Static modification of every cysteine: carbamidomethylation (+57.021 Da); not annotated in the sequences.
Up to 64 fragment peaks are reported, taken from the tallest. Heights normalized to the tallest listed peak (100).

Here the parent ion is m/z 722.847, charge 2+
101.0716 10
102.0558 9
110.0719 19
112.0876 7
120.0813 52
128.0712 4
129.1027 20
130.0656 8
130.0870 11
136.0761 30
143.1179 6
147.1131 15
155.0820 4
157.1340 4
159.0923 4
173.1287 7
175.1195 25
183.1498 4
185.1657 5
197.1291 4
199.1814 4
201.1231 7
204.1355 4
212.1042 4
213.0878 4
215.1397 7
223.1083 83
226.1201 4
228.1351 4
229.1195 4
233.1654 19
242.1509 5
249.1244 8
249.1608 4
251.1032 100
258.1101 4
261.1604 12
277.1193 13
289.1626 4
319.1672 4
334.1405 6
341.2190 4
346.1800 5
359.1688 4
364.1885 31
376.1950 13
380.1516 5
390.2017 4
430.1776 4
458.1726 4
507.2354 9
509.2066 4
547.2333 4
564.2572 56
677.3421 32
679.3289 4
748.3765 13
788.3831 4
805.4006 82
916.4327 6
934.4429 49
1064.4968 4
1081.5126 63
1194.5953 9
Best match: SYIFEGALGMSNR (confidence 0.99)
Modified residues: none
Share of listed intensity explained: 79%
Backbone bonds with an ion: 12 of 12
Source protein: Vacuolar ATPase assembly integral membrane protein VMA21 (VMA21, Q3ZAQ7)
Protein positions: 50-62
Taxon: Homo sapiens
Measured neutral mass: 1443.679 Da
Order not shown by the fragments: none
Labelled peaks: 175.1195: y1 +R, 289.1626: y2 +N, 376.1950: y3 +S, 507.2354: y4 +M, 564.2572: y5 +G, 677.3421: y6 +L, 748.3765: y7 +A, 805.4006: y8 +G, 934.4429: y9 +E, 1081.5126: y10 +F, 1194.5953: y11 +I, 679.3289: y12^2 +Y, 251.1032: b2 +SY, 364.1885: b3 +I, 359.1688: y3-NH3, 547.2333: y5-NH3, 916.4327: y9-H2O, 346.1800: b3-H2O, 223.1083: a2, 233.1654: internal IF-CO, 242.1509: internal GAL, 249.1244: internal FE-CO, 258.1101: internal EGA, 261.1604: internal IF, 277.1193: internal FE, 334.1405: internal FEG, 390.2017: internal IFE, 102.0558: E immonium, 112.0876: R-NH3 immonium, 120.0813: F immonium, 136.0761: Y immonium

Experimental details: Sample source (organism): Homo sapiens. The sample: time: 7 h; method: label-free. Digested with trypsin. How were the ions fragmented? By HCD.